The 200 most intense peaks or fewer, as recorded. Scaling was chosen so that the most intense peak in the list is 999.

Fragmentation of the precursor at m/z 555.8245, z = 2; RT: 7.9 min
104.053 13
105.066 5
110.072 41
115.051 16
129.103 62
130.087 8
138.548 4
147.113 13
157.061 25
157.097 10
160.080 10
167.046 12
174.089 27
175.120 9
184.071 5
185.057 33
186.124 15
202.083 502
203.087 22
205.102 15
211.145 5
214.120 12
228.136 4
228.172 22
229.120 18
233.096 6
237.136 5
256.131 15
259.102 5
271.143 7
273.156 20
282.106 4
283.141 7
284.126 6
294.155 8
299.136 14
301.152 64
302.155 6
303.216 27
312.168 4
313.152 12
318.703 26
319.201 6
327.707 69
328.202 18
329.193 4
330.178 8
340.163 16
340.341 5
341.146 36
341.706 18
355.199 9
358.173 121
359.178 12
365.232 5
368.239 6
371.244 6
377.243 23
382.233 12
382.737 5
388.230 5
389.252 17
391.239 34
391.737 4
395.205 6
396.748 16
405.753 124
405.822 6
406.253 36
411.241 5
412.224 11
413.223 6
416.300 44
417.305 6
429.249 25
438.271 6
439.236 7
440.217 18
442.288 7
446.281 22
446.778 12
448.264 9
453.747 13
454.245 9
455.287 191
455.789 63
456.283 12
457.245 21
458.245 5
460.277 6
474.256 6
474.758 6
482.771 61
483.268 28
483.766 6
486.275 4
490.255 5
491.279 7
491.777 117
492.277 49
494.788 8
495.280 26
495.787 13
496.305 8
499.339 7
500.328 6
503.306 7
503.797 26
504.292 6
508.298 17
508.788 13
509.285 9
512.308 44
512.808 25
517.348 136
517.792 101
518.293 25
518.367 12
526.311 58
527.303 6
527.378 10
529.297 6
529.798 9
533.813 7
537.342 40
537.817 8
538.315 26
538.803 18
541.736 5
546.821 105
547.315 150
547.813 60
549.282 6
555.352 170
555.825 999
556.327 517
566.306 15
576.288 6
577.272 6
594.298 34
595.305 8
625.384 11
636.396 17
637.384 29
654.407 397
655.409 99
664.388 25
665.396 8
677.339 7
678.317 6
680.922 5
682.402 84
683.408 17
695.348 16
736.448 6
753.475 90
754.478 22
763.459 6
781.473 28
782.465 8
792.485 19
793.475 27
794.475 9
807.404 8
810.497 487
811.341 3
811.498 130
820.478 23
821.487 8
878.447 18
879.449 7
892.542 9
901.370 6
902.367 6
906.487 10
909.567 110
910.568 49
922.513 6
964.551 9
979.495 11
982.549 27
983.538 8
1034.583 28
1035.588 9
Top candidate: SNVGVHTLRK
Confidence in the match: 99%
Close rivals: nothing close
Chemical formula: C47H83N17O14
Theoretical neutral mass: 1109.6305 Da
Precursor mass error: +3.5 ppm
Matched intensity: 78%
Bonds covered: 9 of 9
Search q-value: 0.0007
Neutral mass: 1109.634 Da
Order taken from the database: none
Identified fragments:
- parent^2+, 555.825
- parent^2+ M+1, 556.327
- b(2), 202.083
- y(7), 810.497
- y(5), 654.407
- y(8)^2+, 455.287
- parent-NH3^2+, 547.315
- y(4), 517.348
- y(7) M+1, 811.498
- y(7)^2+, 405.753
- b(4), 358.173
- y(8), 909.567
- parent-H2O^2+, 546.821
- y(5) M+1, 655.409
- y(6), 753.475
- y(5)^2+, 327.707
- b(3), 301.152
- y(8)^2+ M+1, 455.789
- y(1)-H2O, 129.103
- b(9)^2+, 482.771
- parent-NH3^2+ M+1, 547.813
- y(8) M+1, 910.568
- y(3), 416.300
- y(9)^2+, 512.308
- imm. H, 110.072
- y(7)^2+ M+1, 406.253
- b(4)-NH3, 341.146
- b(6), 594.298
- b(2)-NH3, 185.057
- y(5)-NH3, 637.384
- b(9)^2+ M+1, 483.268
- y(2), 303.216
- y(7)-NH3, 793.475
- a(2), 174.089
- y(9)-NH3^2+, 503.797
- y(5)-H2O^2+, 318.703
- a(5), 429.249
- y(9)^2+ M+1, 512.808
- y(6)^2+, 377.243
- y(8)-H2O^2+, 446.281
- y(6) M+1, 754.478
- b(2) M+1, 203.087
- b(5), 457.245
- a(3), 273.156
- y(7)-H2O, 792.485
- b(5)-NH3, 440.217
- y(5)-H2O, 636.396
- int(HTLR), 508.298
- b(7), 695.348
- y(7)-H2O^2+, 396.748
- b(4)-H2O, 340.163
- int(NV-CO), 186.124
- a(6), 566.306
- y(1), 147.113
- y(8)-H2O^2+ M+1, 446.778
- b(4) M+1, 359.178
- int(NV), 214.120
- int(VG), 157.097
- y(7)-NH3 M+1, 794.475
- y(8)-NH3, 892.542
- y(1)-NH3, 130.087
- int(GVH), 294.155
- a(4), 330.178
- b(6) M+1, 595.305
- b(5)-H2O, 439.236
- b(3)-H2O, 283.141
- b(7)-H2O, 677.339
- y(9)-H2O^2+, 503.306
- int(NVG), 271.143
- y(4)-H2O, 499.339
- y(5)-H2O^2+ M+1, 319.201
- int(TLR), 371.244
- b(9)-NH3^2+, 474.256
- b(6)-NH3, 577.272
- y(6)-NH3, 736.448
- y(3) M+1, 417.305
- y(6)-H2O^2+, 368.239
- b(6)-H2O, 576.288
- b(7)-NH3, 678.317
- b(9)^2+ M+2, 483.766
- b(3)-NH3, 284.126
- int(GVHT), 395.205
- b(9)-NH3^2+ M+1, 474.758
- b(3) M+1, 302.155
- b(2)-H2O, 184.071
- b(5) M+1, 458.245
- int(VH), 237.136

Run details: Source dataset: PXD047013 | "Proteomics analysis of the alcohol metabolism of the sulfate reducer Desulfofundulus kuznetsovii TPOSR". The sample is from Desulfofundulus sp. TPOSR. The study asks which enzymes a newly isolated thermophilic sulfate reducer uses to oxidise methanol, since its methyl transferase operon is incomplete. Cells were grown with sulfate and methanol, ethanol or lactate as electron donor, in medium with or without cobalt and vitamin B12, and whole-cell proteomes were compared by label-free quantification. Conditions of this sample: strain: TPOSR (DSM 110707); genome: GCF_011393055.1; material: cells; treatment: lactate (20 mM) as electron donor; time: mid-exponential phase. Digestion enzyme: trypsin. For these measurements the instrument was Orbitrap Exploris 480 and fragmentation was done by HCD.